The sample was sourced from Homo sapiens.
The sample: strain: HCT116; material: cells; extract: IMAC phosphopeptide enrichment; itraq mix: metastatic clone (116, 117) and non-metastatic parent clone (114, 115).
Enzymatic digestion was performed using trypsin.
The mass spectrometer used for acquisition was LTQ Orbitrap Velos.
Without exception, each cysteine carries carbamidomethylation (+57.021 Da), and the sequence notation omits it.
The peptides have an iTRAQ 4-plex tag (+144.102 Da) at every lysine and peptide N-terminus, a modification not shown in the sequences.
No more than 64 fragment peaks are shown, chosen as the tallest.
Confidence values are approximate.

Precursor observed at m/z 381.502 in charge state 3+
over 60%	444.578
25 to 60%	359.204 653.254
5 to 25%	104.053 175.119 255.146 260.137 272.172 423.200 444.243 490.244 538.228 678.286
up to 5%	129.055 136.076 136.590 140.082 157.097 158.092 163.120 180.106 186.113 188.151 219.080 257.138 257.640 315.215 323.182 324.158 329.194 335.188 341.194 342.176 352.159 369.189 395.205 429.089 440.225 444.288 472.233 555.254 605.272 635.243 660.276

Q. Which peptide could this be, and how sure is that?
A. DYDDMSPR - very high, 99%

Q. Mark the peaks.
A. y1 (175.12), y2 (272.17), y2++ (136.59), y3 (359.20), y3++ (180.11), y4 (490.24), y5 (605.27), b1 (260.14), b2 (423.20), b3 (538.23), b4 (653.25), y1-NH3 (158.09), y2-NH3 (255.15), y3-H2O (341.19), y3-NH3 (342.18), y4-H2O (472.23), b4-H2O (635.24), a2 (395.21), internal MS (219.08), immonium M (104.05), immonium Y (136.08)